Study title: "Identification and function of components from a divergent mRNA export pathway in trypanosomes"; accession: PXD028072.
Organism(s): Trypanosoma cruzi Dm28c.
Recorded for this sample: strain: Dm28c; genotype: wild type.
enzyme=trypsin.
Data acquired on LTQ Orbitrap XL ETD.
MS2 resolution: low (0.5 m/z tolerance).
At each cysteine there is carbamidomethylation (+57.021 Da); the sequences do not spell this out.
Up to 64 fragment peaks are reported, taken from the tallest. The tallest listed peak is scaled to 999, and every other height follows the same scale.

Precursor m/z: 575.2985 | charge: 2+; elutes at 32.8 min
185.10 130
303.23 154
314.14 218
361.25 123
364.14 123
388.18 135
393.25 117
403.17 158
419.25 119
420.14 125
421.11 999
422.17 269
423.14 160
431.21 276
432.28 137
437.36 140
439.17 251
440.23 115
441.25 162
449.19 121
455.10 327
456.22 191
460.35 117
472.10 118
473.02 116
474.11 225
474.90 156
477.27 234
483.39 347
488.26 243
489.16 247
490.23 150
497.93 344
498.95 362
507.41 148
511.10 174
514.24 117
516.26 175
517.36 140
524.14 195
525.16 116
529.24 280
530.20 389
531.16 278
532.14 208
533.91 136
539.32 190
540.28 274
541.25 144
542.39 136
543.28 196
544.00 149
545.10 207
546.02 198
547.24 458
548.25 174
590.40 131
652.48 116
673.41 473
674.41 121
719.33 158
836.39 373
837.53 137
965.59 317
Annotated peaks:
ion	m/z
y2	303.23
y3	431.21
y5	673.41
y6	836.39
y7	965.59
y7²⁺	483.39
b2	185.10
b3	314.14
b4	477.27
b5	590.40
b6	719.33
y4-NH3	543.28
y5 isotope	674.41
y6 isotope	837.53
First choice: AIEYIEQQR
Reliability: firm, 99%
Modified residues: none
Elemental formula: C50H80N14O17
Mass error: -0.1 ppm
Matched intensity: 24%
Backbone bonds with an ion: 6 of 8
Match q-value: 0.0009
From protein: Uncharacterized protein (TCDM_02058, V5B747)
Organism: Trypanosoma cruzi